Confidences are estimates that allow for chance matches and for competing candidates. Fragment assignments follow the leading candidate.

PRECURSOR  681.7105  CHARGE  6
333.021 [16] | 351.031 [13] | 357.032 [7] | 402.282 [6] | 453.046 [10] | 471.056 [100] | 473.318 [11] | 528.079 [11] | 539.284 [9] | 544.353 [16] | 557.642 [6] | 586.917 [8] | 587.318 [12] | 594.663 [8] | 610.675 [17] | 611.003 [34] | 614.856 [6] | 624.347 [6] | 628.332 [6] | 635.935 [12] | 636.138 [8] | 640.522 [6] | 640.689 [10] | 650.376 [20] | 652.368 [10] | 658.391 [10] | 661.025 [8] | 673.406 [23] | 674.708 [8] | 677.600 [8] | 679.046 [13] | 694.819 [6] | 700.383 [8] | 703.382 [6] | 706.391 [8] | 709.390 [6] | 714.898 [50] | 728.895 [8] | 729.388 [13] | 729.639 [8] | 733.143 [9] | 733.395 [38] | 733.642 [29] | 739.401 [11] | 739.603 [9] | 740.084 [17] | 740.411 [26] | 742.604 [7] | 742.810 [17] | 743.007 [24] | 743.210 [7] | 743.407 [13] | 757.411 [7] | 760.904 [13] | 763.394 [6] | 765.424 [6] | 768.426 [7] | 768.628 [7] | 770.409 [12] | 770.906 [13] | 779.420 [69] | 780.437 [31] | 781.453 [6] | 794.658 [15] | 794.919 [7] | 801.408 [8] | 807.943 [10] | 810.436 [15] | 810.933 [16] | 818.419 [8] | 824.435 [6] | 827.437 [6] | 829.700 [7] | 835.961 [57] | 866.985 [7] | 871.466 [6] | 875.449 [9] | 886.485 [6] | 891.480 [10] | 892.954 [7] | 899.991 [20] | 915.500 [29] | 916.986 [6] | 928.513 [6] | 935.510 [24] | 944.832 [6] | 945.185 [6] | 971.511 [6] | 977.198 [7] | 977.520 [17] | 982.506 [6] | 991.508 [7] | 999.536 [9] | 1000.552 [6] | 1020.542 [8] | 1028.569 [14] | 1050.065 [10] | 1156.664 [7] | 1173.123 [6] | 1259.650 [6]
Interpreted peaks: 402.28 y3 +KVR; 473.32 y4 +A; 544.35 y5 +A; 673.41 y6 +E; 614.86 y11++; 650.38 y12++ +A; 714.90 y13++ +E; 779.42 y14++ +E; 835.96 y15++ +L; 557.64 y15+++; 899.99 y16++ +Q; 935.51 y17++ +A; 999.54 y18++ +Q; 1050.07 y19++ +T; 700.38 y19+++; 824.44 y22+++ +KLM; 944.83 y25+++ +PTY; 977.20 y26+++ +P; 658.39 b6; 915.50 b8 +QE; 1028.57 b9 +L; 1156.66 b10 +K; 807.94 b14++; 739.40 b19+++; 886.49 b23+++; 706.39 y13-NH3++; 770.41 y14-H2O++; 770.91 y14-NH3++; 827.44 y15-NH3++; 891.48 y16-NH3++; 768.43 b7-H2O; 539.28 internal-PAIQE; 587.32 internal-PPTYK; 652.37 internal-PAIQEL
First choice: TFKPAIQELKPPTYKLMTQAQLEEATRQAVEAAKVR, 99%
Mods: none
Molecular formula: C182H302N50O54S
Bond coverage: 19 of 35
Protein: Small ribosomal subunit protein mS22 (MRPS22, P82650)
Residues: 90-125
Protein's organism: Homo sapiens
Observed mass: 4084.219 Da
Order not fixed by the main ion series: T1-I6, Q7-E8, P12-Y14, K15-M17, T26-V30, K34-R36

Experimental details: Species in the dataset: Homo sapiens and Mus musculus. Enzymatic digestion was performed using trypsin. The instrument used was Q Exactive.